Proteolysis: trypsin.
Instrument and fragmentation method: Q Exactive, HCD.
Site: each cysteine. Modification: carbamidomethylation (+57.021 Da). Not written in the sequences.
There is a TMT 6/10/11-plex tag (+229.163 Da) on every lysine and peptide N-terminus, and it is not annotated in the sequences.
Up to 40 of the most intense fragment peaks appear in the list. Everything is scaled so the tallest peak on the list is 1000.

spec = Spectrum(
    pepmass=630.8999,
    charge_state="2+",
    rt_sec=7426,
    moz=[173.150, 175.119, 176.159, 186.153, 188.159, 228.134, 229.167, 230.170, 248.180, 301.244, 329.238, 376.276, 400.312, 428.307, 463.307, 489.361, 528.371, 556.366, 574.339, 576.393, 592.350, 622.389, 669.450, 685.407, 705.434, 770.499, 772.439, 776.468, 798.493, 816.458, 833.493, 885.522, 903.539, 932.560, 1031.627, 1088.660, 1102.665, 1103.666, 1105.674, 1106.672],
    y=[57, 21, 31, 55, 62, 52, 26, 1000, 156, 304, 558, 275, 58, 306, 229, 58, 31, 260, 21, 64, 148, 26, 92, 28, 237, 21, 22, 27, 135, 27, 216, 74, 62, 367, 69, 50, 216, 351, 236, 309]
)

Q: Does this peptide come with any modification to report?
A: No reportable modification.

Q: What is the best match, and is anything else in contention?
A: VVQLESK
Assignment confidence: 0.99

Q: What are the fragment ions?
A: int. VQ 228.134; tag ion 230.170; a1 301.244; b1 329.238; y1 376.276; a2 400.312; b2 428.307; y2 463.307; a3 528.371; b3 556.366; y3-H2O 574.339; y3 592.350; p-NH3²⁺ 622.389; b4 669.450; y4 705.434; a5 770.499; b5 798.493; y5-NH3 816.458; y5 833.493; b6 885.522; y6 932.560

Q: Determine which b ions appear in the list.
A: b1, b2, b3, b4, b5 and b6.

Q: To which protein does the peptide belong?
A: Envoplakin (EVPL, Q92817), residues 1000 to 1006.

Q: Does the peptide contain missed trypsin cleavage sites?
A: Missed sites: 0.